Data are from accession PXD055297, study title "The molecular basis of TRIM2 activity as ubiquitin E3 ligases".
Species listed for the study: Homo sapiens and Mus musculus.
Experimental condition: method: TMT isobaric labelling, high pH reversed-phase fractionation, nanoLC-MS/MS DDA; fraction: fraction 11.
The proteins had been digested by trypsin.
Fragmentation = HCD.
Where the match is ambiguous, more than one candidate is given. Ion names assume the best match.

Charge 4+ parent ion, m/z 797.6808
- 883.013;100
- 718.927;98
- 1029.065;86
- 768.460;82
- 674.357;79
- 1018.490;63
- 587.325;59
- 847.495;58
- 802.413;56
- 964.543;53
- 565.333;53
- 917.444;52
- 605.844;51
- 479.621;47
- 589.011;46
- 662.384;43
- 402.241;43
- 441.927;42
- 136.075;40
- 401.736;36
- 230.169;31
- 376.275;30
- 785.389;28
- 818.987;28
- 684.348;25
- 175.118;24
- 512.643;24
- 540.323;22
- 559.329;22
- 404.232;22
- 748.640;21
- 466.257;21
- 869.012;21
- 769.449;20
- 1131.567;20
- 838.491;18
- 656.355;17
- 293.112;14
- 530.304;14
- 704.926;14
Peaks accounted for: 175.118 [y(1) +R], 402.241 [y(4) +GGL], 530.304 [y(6) +GA], 587.325 [y(7) +G], 674.357 [y(8) +S], 802.413 [y(9) +Q], 917.444 [y(10) +D], 1018.490 [y(11) +T], 1131.567 [y(12) +I], 605.844 [b(6)^2], 404.232 [b(6)^3], 662.384 [b(7)^2 +L], 441.927 [b(7)^3], 718.927 [b(8)^2 +L], 479.621 [b(8)^3], 768.460 [b(9)^2 +V], 512.643 [b(9)^3], 818.987 [b(10)^2 +T], 847.495 [b(11)^2 +G], 565.333 [b(11)^3], 883.013 [b(12)^2 +A], 589.011 [b(12)^3], 964.543 [b(13)^2 +Y], 1029.065 [b(14)^2 +E], 785.389 [y(9)-17], 838.491 [b(11)-18^2], 293.112 [int. YE], 136.075 [imm(Y)], 230.169 [whole tag]
Possible sequences:
  [TMT6plex]-EEIHK[TMT6plex]DLLVTGAYEITDQSGGAGGLR (0.99)
PTMs: a TMT 6/10/11-plex tag on the N-terminus and a TMT 6/10/11-plex tag on K5
Error: +0.5 ppm
Share of listed intensity explained: 85%
Bonds covered: 17 of 25
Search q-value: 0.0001
Residues the ladder does not order: E1-D6, G21-A22, G23-L25